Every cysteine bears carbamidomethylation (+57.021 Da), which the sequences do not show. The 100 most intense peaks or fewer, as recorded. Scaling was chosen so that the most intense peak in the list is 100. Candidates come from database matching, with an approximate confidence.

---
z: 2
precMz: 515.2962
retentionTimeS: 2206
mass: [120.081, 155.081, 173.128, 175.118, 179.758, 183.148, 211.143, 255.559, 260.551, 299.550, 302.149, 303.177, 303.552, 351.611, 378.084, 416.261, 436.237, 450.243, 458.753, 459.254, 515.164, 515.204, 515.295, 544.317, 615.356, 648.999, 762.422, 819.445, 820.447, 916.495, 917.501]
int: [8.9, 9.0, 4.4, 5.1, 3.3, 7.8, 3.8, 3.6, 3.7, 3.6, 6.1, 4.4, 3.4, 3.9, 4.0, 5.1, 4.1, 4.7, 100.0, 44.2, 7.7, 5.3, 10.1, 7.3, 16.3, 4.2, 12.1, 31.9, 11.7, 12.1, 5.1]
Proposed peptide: IPGFAQLQR
Est. probability: 0.99
Mods: none
Precursor error: +1.1 ppm
Source protein: PTS system, glucose-specific IIBC component (MSMEG_2116, A0QU86)
Measured neutral mass: 1028.578 Da
Order taken from the database: none
Peak identities: 175.118: y1; 303.177: y2; 416.261: y3; 544.317: y4; 615.356: y5; 762.422: y6; 819.445: y7; 916.495: y8; 458.753: y8^2; 211.143: b2; 450.243: y8-NH3^2; 183.148: a2; 515.295: prec^2; 155.081: int(PG); 302.149: int(PGF); 120.081: immonium F; 459.254: y8^2+i; 820.447: y7+i; 917.501: y8+i

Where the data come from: Source organism: Mycolicibacterium smegmatis. Sample conditions: material: cells; genotype: wild type (untagged); time: stationary phase (24 h); medium: Middlebrook 7H9 with 0.2% glycerol and 0.05% Tween 80; extract: anti-FLAG immunoprecipitation eluate. The digest was prepared with trypsin. Acquisition: HCD on Orbitrap Fusion Lumos.